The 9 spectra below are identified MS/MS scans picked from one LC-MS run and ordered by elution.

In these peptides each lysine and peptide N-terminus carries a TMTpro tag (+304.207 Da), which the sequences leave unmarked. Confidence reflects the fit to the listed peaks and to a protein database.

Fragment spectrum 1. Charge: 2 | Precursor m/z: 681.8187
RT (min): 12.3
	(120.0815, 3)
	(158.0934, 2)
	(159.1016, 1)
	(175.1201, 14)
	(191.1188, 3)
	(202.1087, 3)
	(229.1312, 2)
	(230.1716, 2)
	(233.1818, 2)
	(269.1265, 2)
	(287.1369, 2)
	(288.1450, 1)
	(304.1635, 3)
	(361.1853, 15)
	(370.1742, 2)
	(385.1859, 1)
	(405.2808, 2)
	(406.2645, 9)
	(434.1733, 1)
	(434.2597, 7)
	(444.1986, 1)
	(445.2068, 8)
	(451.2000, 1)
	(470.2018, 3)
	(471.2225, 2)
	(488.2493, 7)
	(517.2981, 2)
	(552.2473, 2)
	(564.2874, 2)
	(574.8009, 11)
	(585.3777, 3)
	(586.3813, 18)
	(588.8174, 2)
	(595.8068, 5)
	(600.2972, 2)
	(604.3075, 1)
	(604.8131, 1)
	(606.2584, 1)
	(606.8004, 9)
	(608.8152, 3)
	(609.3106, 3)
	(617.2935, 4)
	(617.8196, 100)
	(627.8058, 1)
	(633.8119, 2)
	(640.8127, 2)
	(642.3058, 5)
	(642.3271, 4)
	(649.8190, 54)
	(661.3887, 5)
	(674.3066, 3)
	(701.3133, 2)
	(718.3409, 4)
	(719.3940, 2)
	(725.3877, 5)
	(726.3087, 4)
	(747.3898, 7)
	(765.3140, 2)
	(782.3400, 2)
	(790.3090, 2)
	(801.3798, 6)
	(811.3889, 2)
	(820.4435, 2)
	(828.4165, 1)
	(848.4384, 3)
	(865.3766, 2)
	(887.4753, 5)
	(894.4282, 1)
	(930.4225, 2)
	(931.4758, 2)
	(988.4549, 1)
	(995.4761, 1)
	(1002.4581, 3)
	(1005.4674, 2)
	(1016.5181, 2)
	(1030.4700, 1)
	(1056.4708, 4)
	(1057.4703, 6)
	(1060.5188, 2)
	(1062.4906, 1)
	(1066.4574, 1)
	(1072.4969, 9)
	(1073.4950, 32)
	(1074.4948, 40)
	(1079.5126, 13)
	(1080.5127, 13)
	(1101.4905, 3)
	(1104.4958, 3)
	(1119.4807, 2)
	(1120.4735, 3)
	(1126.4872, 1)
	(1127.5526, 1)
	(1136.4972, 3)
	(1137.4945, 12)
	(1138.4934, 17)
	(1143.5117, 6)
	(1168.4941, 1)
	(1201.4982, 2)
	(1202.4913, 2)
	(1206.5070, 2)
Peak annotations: 175.1201 = y1+, 304.1635 = y2+, 451.2000 = y3+, 552.2473 = y4+, 782.3400 = y6+, 434.2597 = b1+, 811.3889 = b4+, 158.0934 = y1-NH3+, 287.1369 = y2-NH3+, 434.1733 = y3-NH3+, 488.2493 = y4-CH4SO+, 617.2935 = y5-CH4SO+, 718.3409 = y6-CH4SO+, 765.3140 = y6-NH3+, 865.3766 = y7-CH4SO+, 517.2981 = b2-CH4SO+, 747.3898 = b4-CH4SO+, 848.4384 = b5-CH4SO+, 894.4282 = b5-H2O+, 995.4761 = b6-CH4SO+, 406.2645 = a1+, 649.8190 = p-CH4SO++
Plausible peptides:
1) EM(+15.99)TETM(+15.99)ER	fairly high
Mods: oxidation on M2 and oxidation on M6 | Calculated mass: 1361.6128 Da | Error: +7.4 ppm | Source protein: Unconventional myosin-Va (Myo5a, Q99104) | Stretches of unproven order: T3-E4

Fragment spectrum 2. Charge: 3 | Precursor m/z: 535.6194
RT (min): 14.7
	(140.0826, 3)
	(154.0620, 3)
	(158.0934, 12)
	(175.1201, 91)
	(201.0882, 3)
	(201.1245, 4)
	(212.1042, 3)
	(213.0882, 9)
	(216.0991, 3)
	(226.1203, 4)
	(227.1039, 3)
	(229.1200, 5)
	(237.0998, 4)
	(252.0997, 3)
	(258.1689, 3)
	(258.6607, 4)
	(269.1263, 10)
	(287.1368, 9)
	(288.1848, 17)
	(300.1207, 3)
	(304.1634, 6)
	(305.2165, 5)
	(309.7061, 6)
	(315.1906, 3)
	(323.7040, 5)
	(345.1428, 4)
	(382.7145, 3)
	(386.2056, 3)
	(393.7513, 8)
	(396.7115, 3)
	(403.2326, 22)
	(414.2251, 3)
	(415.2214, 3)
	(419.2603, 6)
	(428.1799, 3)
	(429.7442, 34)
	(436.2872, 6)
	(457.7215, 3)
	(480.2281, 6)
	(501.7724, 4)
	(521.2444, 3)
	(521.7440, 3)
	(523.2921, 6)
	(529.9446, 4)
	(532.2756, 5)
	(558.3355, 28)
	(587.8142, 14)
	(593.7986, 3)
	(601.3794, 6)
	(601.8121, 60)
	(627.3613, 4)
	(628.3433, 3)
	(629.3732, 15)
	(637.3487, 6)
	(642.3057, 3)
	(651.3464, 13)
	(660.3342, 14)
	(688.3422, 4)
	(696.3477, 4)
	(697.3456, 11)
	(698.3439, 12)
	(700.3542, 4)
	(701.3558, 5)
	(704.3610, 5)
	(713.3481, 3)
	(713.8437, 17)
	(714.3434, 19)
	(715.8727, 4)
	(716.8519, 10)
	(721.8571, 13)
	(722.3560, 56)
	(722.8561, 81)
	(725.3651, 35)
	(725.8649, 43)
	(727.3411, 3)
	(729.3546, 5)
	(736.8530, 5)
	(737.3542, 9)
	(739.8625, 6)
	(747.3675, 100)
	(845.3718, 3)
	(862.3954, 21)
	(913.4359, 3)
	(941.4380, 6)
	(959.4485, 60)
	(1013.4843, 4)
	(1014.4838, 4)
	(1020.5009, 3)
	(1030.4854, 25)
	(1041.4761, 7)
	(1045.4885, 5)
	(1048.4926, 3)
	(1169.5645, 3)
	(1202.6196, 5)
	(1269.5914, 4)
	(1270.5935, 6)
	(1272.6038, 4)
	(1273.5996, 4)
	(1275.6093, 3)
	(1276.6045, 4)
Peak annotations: 175.1201 = y1+, 304.1634 = y2+, 403.2326 = y3+, 532.2756 = y4+, 660.3342 = y6+, 747.3675 = y7+, 862.3954 = y8+, 959.4485 = y9+, 480.2281 = y9++, 1030.4854 = y10+, 593.7986 = y11++, 419.2603 = b1+, 288.1848 = b2++, 323.7040 = b3++, 429.7442 = b5++, 501.7724 = b7++, 1202.6196 = b9+, 601.8121 = b9++, 651.3464 = b10++, 715.8727 = b11++, 158.0934 = y1-NH3+, 287.1368 = y2-NH3+, 386.2056 = y3-NH3+, 729.3546 = y7-H2O+, 845.3718 = y8-NH3+, 941.4380 = y9-H2O+, 1169.5645 = y11-NH3+, 558.3355 = b2-NH3+, 629.3732 = b3-NH3+, 315.1906 = b3-NH3++, 529.9446 = p-NH3+++, 201.0882 = int AE, 201.1245 = int EV-CO, 213.0882 = int PD, 216.0991 = int SGA, 229.1200 = int EV, 300.1207 = int PDS, 345.1428 = int SGAE, 428.1799 = int PDSGA, 305.2165 = cleaved tag
Plausible peptides:
1) NRAPDSGAEVER	high
Mods: only the fixed ones | Calculated mass: 1603.8239 Da | Error: +7.8 ppm | Source protein: Microtubule-associated protein 1A (Map1a, Q9QYR6) | Stretches of unproven order: none

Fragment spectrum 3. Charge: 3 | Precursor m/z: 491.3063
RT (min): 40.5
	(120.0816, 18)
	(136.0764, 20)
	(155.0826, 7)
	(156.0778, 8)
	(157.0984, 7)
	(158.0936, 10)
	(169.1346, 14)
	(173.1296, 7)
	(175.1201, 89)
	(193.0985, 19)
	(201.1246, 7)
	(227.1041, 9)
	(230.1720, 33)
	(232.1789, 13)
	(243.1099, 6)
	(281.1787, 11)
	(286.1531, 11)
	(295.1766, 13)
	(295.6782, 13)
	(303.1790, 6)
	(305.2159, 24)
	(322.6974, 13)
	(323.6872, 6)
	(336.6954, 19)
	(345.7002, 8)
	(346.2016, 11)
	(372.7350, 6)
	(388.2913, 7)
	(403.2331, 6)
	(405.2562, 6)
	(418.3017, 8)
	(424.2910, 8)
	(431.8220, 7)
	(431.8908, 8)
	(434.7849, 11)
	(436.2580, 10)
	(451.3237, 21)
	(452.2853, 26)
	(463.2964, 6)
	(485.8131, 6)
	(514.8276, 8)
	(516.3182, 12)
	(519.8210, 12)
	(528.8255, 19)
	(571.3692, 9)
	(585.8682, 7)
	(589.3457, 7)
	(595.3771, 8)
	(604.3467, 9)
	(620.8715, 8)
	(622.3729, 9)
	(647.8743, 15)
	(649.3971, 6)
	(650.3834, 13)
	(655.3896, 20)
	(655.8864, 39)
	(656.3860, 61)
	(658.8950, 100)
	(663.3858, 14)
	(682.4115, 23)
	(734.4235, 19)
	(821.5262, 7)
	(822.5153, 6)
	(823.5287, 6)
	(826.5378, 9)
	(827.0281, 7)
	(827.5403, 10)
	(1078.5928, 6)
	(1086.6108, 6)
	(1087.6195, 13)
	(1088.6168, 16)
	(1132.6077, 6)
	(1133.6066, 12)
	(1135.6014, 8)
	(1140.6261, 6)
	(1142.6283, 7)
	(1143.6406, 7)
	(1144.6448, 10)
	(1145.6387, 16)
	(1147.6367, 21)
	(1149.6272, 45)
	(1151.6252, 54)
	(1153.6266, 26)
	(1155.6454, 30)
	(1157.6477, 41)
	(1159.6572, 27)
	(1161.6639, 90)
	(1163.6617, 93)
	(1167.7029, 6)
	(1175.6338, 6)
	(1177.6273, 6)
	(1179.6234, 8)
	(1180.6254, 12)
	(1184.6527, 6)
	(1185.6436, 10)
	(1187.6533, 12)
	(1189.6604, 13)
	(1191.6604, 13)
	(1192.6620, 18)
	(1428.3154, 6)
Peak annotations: 175.1201 = y1+, 303.1790 = y2+, 604.3467 = y5+, 436.2580 = b1+, 434.7849 = b2++, 528.8255 = b4++, 649.3971 = b6++, 158.0936 = y1-NH3+, 286.1531 = y2-NH3+, 519.8210 = b4-H2O++, 305.2159 = cleaved tag
Plausible peptides:
1) MKTSIQR	fairly high
Mods: only the fixed ones | Calculated mass: 1470.8838 Da | Error: +9.0 ppm | Source protein: ATP-dependent 6-phosphofructokinase, platelet type (Pfkp, Q9WUA3) | Stretches of unproven order: T3-S4

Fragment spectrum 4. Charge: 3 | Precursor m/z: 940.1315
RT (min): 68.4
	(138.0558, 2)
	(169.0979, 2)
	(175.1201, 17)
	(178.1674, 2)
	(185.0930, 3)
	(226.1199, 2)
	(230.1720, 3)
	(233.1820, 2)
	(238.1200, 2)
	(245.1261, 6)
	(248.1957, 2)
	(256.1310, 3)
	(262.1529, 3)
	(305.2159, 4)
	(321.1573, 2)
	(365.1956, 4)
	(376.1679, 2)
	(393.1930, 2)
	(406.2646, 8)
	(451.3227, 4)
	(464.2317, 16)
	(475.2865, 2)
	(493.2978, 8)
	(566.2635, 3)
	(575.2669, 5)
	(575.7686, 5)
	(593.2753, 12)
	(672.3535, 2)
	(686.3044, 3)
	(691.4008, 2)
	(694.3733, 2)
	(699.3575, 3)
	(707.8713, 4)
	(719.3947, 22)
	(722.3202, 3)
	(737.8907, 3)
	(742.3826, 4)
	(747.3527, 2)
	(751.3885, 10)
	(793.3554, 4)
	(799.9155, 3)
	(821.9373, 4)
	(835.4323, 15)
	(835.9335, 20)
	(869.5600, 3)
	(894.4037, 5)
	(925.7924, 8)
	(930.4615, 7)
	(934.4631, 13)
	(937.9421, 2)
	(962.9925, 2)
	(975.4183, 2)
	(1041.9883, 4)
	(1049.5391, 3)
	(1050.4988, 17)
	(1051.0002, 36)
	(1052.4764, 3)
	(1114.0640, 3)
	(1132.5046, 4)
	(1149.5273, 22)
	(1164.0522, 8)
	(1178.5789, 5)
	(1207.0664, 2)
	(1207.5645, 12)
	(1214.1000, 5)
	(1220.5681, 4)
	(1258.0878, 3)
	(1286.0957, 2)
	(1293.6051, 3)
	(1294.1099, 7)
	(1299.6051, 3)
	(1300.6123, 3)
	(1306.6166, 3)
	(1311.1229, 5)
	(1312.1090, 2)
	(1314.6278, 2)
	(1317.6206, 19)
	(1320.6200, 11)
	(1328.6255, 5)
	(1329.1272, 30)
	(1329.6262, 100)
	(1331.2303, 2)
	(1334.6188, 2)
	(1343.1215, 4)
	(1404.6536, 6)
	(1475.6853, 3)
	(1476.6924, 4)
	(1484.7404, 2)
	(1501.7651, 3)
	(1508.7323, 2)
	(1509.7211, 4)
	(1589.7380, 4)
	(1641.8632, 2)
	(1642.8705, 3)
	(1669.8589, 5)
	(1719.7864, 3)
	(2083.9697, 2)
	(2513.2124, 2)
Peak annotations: 175.1201 = y1+, 262.1529 = y2+, 393.1930 = y3+, 464.2317 = y4+, 593.2753 = y5+, 722.3202 = y6+, 793.3554 = y7+, 894.4037 = y8+, 1052.4764 = y10+, 1149.5273 = y11+, 575.2669 = y11++, 1220.5681 = y12+, 1317.6206 = y13+, 1404.6536 = y14+, 1475.6853 = y15+, 1589.7380 = y16+, 937.9421 = y18++, 1050.4988 = y20++, 1207.0664 = y23++, 406.2646 = b1+, 493.2978 = b2+, 719.3947 = b4+, 672.3535 = b9++, 707.8713 = b10++, 1501.7651 = b11+, 751.3885 = b11++, 799.9155 = b12++, 1669.8589 = b13+, 835.4323 = b13++, 962.9925 = b16++, 245.1261 = y2-NH3+, 376.1679 = y3-NH3+, 1132.5046 = y11-NH3+, 566.2635 = y11-H2O++, 1299.6051 = y13-H2O+, 1041.9883 = y20-NH3++, 475.2865 = b2-H2O+, 699.3575 = b10-NH3++, 1484.7404 = b11-NH3+, 742.3826 = b11-H2O++, 691.4008 = a4+, 1641.8632 = a13+, 934.4631 = p-NH3+++, 169.0979 = int PA, 185.0930 = int SP, 226.1199 = int PQ, 238.1200 = int ASP-H2O, 256.1310 = int ASP, 305.2159 = cleaved tag, 575.7686 = y11++ M+1, 835.9335 = b13++ M+1, 1051.0002 = y20++ M+1, 1300.6123 = y13-H2O+ M+1, 1476.6924 = y15+ M+1, 1642.8705 = a13+ M+1
Plausible peptides:
1) TSPEPQRENASPAPGTTAEEAMSR	high
Mods: only the fixed ones | Calculated mass: 2817.3524 Da | Error: +7.2 ppm | Source protein: Large proline-rich protein BAG6 (Bag6, Q9Z1R2) | Stretches of unproven order: P3-E4, P5-Q6, R7-E8, G15-T16

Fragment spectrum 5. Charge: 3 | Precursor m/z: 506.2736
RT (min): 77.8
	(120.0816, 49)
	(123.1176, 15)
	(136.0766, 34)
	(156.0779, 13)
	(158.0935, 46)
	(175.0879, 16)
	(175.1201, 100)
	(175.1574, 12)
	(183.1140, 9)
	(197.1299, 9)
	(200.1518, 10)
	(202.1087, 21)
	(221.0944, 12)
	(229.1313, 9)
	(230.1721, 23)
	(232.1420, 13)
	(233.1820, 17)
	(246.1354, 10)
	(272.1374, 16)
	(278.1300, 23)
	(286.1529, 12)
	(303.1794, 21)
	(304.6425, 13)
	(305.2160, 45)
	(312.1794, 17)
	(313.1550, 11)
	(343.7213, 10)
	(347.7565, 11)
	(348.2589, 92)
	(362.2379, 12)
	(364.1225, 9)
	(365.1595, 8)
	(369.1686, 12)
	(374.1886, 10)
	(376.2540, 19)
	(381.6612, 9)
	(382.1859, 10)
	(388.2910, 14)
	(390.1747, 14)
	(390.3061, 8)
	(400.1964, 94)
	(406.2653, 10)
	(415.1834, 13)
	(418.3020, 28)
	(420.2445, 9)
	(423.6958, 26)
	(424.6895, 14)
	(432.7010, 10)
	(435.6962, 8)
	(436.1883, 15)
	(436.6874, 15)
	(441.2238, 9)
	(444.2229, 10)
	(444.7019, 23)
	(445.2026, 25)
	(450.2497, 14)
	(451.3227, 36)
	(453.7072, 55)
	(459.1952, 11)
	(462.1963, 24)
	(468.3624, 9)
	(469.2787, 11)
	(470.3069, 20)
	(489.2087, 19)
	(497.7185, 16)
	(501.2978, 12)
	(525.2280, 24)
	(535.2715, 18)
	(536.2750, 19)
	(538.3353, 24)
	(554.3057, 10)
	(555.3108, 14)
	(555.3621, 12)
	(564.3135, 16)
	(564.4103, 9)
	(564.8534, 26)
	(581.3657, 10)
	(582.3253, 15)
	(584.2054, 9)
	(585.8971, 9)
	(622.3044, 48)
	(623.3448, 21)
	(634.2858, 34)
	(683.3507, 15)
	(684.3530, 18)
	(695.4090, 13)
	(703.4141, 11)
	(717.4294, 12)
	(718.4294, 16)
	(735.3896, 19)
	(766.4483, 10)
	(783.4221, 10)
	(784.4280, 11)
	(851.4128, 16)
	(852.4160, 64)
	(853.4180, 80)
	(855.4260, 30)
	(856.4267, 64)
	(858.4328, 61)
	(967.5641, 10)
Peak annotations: 175.1201 = y1+, 312.1794 = y2+, 441.2238 = y3+, 554.3057 = y4+, 683.3507 = y5+, 420.2445 = b1+, 535.2715 = b2+, 622.3044 = b3+, 735.3896 = b4+, 158.0935 = y1-NH3+, 305.2160 = cleaved tag
Plausible peptides:
1) DDSLVELEHR	fairly high
Mods: only the fixed ones | Calculated mass: 1515.7854 Da | Error: +9.0 ppm | Source protein: Phospholipase DDHD1 (Ddhd1, Q80YA3) | Stretches of unproven order: none

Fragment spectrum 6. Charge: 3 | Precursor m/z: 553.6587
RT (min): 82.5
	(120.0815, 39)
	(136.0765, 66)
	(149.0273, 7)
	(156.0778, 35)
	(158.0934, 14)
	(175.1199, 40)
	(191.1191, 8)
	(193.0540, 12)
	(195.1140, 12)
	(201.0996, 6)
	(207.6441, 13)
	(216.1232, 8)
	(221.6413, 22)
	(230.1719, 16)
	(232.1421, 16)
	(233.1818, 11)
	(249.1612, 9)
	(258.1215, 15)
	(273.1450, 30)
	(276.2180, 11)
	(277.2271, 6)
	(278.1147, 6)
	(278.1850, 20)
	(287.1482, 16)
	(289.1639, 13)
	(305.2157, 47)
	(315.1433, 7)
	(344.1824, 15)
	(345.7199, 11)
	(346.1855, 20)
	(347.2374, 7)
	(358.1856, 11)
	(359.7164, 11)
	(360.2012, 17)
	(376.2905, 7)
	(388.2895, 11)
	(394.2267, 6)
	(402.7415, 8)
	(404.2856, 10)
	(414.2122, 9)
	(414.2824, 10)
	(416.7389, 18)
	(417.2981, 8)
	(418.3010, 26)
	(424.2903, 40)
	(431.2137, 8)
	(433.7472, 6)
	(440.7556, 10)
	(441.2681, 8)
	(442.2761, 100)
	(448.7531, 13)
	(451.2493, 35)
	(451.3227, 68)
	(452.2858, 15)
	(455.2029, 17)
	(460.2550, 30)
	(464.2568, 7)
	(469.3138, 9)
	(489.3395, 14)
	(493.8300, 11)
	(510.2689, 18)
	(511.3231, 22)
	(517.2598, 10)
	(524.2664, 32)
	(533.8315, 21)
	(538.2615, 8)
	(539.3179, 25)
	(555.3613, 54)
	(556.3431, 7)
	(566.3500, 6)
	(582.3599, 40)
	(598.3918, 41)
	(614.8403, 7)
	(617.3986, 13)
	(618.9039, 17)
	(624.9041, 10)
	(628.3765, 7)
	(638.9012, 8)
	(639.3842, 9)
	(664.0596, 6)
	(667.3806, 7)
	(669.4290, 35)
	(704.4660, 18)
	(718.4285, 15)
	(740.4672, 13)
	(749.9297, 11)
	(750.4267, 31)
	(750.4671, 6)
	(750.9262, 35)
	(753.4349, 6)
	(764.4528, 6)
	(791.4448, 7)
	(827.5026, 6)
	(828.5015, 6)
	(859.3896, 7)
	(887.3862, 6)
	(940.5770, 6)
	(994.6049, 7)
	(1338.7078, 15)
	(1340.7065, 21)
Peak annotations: 451.3227 = y1+, 598.3918 = y2+, 669.4290 = y3+, 740.4672 = y4+, 827.5026 = y5+, 442.2761 = b1+, 221.6413 = b1++, 555.3613 = b2+, 278.1850 = b2++, 718.4285 = b3+, 359.7164 = b3++, 416.7389 = b4++, 460.2550 = b5++, 451.2493 = b5-H2O++, 414.2824 = a1+, 120.0815 = immonium F, 136.0765 = immonium Y, 305.2157 = cleaved tag, 828.5015 = y5+ M+1
Plausible peptides:
1) HLYNSAAFK	high
Mods: only the fixed ones | Calculated mass: 1657.9437 Da | Error: +6.4 ppm | Source protein: Interferon-related developmental regulator 1 (Ifrd1, P19182) | Stretches of unproven order: none

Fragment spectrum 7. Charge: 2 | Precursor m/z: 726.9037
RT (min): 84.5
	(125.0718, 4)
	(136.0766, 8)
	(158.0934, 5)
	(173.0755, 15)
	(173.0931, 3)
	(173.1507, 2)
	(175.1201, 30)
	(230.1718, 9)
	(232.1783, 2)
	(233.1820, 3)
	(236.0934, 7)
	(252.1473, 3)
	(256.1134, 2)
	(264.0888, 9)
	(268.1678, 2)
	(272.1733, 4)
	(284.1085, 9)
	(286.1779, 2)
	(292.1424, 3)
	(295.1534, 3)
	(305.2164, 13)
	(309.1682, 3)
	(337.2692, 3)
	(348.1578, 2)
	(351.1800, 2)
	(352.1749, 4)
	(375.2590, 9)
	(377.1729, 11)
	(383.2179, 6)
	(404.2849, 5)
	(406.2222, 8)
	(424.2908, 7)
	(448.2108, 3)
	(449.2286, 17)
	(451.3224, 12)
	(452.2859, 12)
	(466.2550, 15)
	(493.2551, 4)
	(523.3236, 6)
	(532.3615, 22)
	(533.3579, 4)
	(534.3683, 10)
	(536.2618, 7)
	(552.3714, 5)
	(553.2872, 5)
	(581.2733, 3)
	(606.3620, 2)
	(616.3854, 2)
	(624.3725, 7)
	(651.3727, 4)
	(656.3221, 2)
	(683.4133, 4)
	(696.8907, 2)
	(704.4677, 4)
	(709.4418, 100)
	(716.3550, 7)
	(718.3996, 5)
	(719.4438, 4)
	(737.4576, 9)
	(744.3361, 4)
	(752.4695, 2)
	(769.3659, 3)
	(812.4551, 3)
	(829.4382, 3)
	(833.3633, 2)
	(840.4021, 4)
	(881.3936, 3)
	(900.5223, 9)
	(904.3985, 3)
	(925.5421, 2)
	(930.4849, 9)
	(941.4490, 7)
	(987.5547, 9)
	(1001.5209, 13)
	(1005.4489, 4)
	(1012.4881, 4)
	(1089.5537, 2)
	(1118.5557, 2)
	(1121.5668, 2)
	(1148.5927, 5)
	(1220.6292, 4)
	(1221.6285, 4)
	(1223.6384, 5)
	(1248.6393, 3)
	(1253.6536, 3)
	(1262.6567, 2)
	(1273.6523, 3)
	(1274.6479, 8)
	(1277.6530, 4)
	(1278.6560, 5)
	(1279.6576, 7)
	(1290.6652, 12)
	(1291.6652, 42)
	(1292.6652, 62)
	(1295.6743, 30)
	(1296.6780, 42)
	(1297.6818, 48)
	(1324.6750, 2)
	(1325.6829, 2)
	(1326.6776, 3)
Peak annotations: 175.1201 = y1+, 466.2550 = y4+, 553.2872 = y5+, 716.3550 = y6+, 829.4382 = y7+, 930.4849 = y8+, 1001.5209 = y9+, 452.2859 = b1+, 523.3236 = b2+, 624.3725 = b3+, 737.4576 = b4+, 900.5223 = b5+, 987.5547 = b6+, 158.0934 = y1-NH3+, 295.1534 = y2-NH3+, 352.1749 = y3-NH3+, 449.2286 = y4-NH3+, 536.2618 = y5-NH3+, 606.3620 = b3-H2O+, 719.4438 = b4-H2O+, 424.2908 = a1+, 268.1678 = int ATL-H2O, 286.1779 = int ATL, 292.1424 = int PGH, 348.1578 = int YSP, 136.0766 = immonium Y, 305.2164 = cleaved tag
Plausible peptides:
1) FATLYSPGHR	high
Mods: only the fixed ones | Calculated mass: 1451.7846 Da | Error: +5.7 ppm | Source protein: Endonuclease domain-containing 1 protein (Endod1, Q8C522) | Stretches of unproven order: P7-H9

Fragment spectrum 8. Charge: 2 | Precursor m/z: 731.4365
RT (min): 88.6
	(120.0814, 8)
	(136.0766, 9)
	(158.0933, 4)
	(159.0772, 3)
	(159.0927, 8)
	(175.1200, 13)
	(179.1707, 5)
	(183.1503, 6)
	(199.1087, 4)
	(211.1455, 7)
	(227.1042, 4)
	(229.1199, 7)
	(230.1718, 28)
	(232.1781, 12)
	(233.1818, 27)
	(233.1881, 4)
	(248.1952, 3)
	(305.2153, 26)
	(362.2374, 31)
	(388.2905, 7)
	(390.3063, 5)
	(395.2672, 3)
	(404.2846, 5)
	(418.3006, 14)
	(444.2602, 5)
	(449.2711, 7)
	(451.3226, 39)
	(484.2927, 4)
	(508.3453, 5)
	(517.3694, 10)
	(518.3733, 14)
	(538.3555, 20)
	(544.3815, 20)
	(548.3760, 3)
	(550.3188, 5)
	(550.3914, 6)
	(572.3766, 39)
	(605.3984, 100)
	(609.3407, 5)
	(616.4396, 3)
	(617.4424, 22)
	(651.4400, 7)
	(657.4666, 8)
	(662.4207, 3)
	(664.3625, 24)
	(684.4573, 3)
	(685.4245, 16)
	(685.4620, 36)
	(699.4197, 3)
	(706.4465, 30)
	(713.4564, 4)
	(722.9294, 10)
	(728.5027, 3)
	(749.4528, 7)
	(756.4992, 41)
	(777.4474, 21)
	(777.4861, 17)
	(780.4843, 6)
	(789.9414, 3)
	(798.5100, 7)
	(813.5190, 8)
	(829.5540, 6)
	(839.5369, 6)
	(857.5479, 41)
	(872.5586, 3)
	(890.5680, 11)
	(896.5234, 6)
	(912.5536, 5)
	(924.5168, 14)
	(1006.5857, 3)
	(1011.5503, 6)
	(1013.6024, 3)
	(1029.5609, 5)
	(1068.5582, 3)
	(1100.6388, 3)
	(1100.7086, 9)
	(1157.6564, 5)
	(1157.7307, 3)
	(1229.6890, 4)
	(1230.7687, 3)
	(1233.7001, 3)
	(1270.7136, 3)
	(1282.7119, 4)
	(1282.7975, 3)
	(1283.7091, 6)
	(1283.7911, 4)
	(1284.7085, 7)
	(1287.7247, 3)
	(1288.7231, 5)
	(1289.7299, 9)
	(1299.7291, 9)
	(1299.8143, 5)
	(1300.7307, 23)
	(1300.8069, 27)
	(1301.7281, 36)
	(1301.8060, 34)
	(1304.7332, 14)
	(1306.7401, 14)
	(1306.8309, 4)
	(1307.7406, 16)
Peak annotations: 451.3226 = y1+, 538.3555 = y2+, 685.4245 = y3+, 798.5100 = y4+, 912.5536 = y5+, 1013.6024 = y6+, 1100.6388 = y7+, 362.2374 = b1+, 449.2711 = b2+, 550.3188 = b3+, 664.3625 = b4+, 777.4474 = b5+, 924.5168 = b6+, 1011.5503 = b7+, 749.4528 = a5+, 896.5234 = a6+, 722.9294 = p-NH3++, 120.0814 = immonium F, 305.2153 = cleaved tag
Plausible peptides:
1) GSTNLFSK	high
Mods: only the fixed ones | Calculated mass: 1460.8484 Da | Error: +6.9 ppm | Source protein: MAP/microtubule affinity-regulating kinase 3 (Mark3, Q03141) | Stretches of unproven order: none

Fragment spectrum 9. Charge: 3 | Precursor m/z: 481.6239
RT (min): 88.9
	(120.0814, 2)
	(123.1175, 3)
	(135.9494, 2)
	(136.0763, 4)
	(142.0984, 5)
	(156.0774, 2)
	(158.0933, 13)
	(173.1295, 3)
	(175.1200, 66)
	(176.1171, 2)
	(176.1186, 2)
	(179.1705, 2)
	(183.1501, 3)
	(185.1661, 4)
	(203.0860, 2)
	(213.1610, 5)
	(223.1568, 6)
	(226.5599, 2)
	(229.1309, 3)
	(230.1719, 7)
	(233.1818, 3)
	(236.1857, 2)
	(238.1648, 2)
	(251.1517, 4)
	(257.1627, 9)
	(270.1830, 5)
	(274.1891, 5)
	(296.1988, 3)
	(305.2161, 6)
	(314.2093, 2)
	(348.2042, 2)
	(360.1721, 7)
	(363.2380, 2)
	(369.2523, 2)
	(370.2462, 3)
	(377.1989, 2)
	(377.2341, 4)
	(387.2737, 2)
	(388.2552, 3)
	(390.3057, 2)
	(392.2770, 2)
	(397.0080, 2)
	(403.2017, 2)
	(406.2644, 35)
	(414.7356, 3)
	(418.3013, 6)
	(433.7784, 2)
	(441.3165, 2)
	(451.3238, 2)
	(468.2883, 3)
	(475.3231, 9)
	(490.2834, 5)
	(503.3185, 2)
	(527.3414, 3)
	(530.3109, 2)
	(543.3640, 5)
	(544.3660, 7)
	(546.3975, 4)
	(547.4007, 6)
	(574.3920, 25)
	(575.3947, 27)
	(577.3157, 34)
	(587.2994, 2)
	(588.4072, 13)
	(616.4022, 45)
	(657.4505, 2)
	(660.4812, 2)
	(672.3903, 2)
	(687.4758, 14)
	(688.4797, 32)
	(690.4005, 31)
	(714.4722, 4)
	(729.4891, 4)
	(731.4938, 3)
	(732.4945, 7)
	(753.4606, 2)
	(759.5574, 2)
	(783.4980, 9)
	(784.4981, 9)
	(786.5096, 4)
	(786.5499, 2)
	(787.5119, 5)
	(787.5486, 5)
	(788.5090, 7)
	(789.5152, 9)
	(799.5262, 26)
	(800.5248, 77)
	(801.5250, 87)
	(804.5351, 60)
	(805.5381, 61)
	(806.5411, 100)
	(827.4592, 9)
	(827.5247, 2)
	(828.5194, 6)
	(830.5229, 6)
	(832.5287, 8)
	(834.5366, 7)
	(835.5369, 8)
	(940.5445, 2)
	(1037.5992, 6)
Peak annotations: 175.1200 = y1+, 377.1989 = y3+, 490.2834 = y4+, 577.3157 = y5+, 690.4005 = y6+, 827.4592 = y7+, 940.5445 = y8+, 1037.5992 = y9+, 406.2644 = b1+, 503.3185 = b2+, 616.4022 = b3+, 753.4606 = b4+, 377.2341 = b4++, 433.7784 = b5++, 158.0933 = y1-NH3+, 229.1309 = y2-NH3+, 360.1721 = y3-NH3+, 672.3903 = y6-H2O+, 468.2883 = b6-H2O++, 475.3231 = a2+, 588.4072 = a3+, 296.1988 = int LSI-H2O, 314.2093 = int LSI, 348.2042 = int PLH, 403.2017 = int SIMA, 305.2161 = cleaved tag
Plausible peptides:
1) TPLHLSIMAR	high
Mods: only the fixed ones | Calculated mass: 1441.8400 Da | Error: +6.8 ppm | Source protein: Rabankyrin-5 (Ankfy1, Q810B6) | Stretches of unproven order: M8-A9

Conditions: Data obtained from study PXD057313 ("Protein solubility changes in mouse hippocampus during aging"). Sampled organism(s): Mus musculus. Hippocampal tissue fractions run on short gels, in-gel trypsin digestion, TMT18-plex labelling, pooled, basic pH RP fractionation, nano C18 90 min gradient LC-MS/MS on Orbitrap Exploris 480, data-dependent HCD. Conditions of this sample: run type: fraction series; material: hippocampus; fraction: 15. Protein digestion was performed with trypsin. Recorded with HCD fragmentation (instrument: Orbitrap Exploris 480).